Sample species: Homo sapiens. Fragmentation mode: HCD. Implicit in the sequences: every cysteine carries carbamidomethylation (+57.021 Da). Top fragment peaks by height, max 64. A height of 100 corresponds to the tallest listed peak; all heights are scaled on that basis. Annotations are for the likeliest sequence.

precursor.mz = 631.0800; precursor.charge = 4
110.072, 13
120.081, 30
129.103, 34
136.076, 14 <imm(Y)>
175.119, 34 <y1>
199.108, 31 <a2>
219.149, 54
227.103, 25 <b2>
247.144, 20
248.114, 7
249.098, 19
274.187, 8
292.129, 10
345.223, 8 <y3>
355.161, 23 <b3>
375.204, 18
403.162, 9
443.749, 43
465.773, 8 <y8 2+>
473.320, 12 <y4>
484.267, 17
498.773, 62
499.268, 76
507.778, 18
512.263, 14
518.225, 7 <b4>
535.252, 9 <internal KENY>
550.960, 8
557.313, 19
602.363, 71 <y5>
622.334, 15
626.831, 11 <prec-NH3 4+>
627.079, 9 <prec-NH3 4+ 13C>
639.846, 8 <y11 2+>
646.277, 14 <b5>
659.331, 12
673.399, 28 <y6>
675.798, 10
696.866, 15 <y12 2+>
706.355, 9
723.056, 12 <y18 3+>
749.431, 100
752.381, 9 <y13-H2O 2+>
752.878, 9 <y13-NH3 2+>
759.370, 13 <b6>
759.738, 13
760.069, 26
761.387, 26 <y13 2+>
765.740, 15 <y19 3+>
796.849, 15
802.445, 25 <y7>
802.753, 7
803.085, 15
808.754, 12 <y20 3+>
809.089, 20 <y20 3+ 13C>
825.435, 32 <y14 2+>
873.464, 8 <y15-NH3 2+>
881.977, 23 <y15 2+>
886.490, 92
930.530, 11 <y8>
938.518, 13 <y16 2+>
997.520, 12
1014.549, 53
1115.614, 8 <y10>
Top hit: PEQYQILKENYGQKEAEKVAR
Estimated confidence: 0.90
Elemental formula: C111H177N31O36 | Monoisotopic mass: 2520.2973 Da | Precursor error: -2.5 ppm | Bonds covered: 18 of 20 | Protein: Farnesyl pyrophosphate synthase (FDPS, P14324) | Protein's organism: Homo sapiens | Measured neutral mass: 2520.291 Da | Residues the ladder does not order: G12-Q13, V19-A20